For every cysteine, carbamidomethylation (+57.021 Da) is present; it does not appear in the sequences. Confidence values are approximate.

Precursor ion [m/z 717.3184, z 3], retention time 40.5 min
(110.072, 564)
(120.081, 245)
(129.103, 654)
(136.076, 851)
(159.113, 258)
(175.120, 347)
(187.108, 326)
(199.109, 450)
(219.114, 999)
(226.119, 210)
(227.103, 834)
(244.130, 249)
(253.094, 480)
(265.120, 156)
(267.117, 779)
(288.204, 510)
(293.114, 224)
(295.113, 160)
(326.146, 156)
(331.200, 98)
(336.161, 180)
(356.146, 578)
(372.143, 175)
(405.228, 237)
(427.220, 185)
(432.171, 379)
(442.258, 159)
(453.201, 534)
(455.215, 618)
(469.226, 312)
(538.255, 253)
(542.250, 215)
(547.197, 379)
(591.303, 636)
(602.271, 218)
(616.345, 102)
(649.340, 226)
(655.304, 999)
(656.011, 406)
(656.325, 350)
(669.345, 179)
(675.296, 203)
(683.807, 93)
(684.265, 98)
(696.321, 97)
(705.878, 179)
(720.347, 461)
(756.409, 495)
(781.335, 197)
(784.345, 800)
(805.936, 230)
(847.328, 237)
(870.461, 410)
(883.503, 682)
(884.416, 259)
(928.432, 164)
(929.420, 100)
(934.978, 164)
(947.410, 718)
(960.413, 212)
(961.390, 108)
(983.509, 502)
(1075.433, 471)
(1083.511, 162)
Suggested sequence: YMHDHYLDKYEWFM[Oxidation]R
ID confidence: 99%
Runners-up: none found
Elemental formula: C100H132N24O26S2
Monoisotopic mass: 2148.9186 Da
Precursor error: +6.9 ppm
Matched intensity: 43%
Cleavages seen: 12 of 14
Precursor neutral mass: 2148.933 Da
Order not fixed by the main ion series: Y1-M2, F13-M14
What each peak is: H immonium (110.072), F immonium (120.081), Y immonium (136.076), y1 (175.120), a2 (267.117), b2 (295.113), y3-CH4SO (405.228), b3 (432.171), y3 (469.226), y7²⁺ (538.255), b4 (547.197), y4-CH4SO (591.303), b9²⁺ (602.271), y4 (655.304), b10-NH3²⁺ (675.296), b10²⁺ (683.807), b5 (684.265), y5-CH4SO (720.347), y5 (784.345), b6 (847.328), y13²⁺ (928.432), y6-H2O (929.420), y6 (947.410), b7 (960.413), b8 (1075.433)

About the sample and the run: This sample is of Homo sapiens origin. For digestion, trypsin was used. Fragmentation type: HCD.